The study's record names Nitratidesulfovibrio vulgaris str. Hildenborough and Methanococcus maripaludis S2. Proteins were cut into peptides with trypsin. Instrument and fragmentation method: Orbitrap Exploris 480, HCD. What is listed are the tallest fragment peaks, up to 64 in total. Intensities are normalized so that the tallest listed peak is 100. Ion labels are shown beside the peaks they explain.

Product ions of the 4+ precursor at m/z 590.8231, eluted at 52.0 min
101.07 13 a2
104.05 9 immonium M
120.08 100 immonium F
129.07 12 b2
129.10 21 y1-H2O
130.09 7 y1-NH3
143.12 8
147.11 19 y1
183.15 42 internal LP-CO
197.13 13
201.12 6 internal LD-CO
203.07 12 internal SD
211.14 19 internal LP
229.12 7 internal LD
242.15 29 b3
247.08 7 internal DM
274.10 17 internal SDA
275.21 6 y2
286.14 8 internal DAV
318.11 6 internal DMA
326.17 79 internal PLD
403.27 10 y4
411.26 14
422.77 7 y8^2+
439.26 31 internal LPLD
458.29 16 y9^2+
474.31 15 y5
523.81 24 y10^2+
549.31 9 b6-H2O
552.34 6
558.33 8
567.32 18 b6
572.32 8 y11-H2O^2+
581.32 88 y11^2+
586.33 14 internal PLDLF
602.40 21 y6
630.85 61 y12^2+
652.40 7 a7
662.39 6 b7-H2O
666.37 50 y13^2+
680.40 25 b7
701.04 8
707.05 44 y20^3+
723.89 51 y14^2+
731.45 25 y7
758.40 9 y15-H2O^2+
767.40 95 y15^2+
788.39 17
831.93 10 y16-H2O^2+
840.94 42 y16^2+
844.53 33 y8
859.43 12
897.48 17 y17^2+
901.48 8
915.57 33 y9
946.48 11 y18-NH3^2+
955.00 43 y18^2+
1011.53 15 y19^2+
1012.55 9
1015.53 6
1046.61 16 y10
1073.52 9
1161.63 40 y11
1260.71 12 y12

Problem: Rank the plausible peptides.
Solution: {"GALPLDLFSDAVDMALEKAGAKK": "99%"}

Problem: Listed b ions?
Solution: b2, b3, b6 and b7.